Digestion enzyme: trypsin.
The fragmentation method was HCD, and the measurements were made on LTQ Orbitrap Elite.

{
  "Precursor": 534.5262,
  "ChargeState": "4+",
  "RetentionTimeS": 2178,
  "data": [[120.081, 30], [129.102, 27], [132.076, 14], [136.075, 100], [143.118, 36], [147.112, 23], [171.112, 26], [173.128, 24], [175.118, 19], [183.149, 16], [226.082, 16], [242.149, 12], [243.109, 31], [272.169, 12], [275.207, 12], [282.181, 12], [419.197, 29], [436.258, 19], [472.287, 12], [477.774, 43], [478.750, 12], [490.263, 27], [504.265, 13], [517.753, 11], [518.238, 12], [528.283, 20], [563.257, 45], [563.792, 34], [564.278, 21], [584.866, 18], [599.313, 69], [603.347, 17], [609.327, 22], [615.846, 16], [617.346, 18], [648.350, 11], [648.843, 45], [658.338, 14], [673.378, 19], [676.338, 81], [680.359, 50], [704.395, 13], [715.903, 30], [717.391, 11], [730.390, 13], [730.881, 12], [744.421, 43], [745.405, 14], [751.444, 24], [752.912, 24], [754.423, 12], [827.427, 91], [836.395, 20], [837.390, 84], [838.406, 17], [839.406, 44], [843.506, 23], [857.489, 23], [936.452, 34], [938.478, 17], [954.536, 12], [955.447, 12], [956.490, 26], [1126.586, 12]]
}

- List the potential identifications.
  HPDVNIYVAAVDSHLNDKK
How sure: confident, 99%

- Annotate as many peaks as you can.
  129.102 y1-H2O, 136.075 Y immonium, 147.112 y1, 242.149 internal VAA, 275.207 y2, 478.750 y8++, 490.263 internal VNIY, 528.283 y9++, 563.257 b5, 563.792 y10++, 599.313 y11++, 648.350 a6, 648.843 y12++, 658.338 b6-H2O, 676.338 b6, 730.390 y13++, 754.423 y6, 839.406 b7, 938.478 b8, 956.490 y8, 1126.586 y10